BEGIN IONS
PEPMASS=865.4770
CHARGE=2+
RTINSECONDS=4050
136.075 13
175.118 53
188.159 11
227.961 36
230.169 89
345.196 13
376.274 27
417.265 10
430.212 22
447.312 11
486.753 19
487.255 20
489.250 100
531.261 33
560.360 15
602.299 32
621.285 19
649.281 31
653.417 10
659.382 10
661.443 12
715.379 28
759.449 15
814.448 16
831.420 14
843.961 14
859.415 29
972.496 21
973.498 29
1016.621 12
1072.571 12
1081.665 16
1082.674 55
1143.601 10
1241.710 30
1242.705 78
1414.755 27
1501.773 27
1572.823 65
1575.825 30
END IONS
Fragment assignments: y1 +R (175.12); y7 (659.38); y11 (1081.67); y12 +C[Carbamidomethyl] (1241.71); b3 +[TMT6plex]-SGD (489.25); b4 +C[Carbamidomethyl] (649.28); b6 +PI (859.42); b7 +L (972.50); a4 (621.29); a6 (831.42); intact tag (230.17)
Top hit: [TMT6plex]-SGDC[Carbamidomethyl]PILVATAVAAR
ID confidence: very likely
Calculated monoisotopic mass: 1728.9395 Da | Share of listed intensity explained: 37% | Backbone bonds with an ion: 6 of 14 | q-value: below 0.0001 | Order not fixed by the main ion series: S1-D3, P5-I6, A9-A14

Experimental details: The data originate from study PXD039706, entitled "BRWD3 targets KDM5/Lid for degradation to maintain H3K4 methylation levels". Taxon: Drosophila melanogaster. Sample details: material: embryos; time: 18-24 h after egg laying; extract: anti-HA immunoprecipitation; mixed conditions: BRWD3-HA IP and Oregon-R control IP, 3 replicates each. Protein digestion was performed with trypsin. The instrument was Orbitrap Fusion, and the fragmentation method was HCD.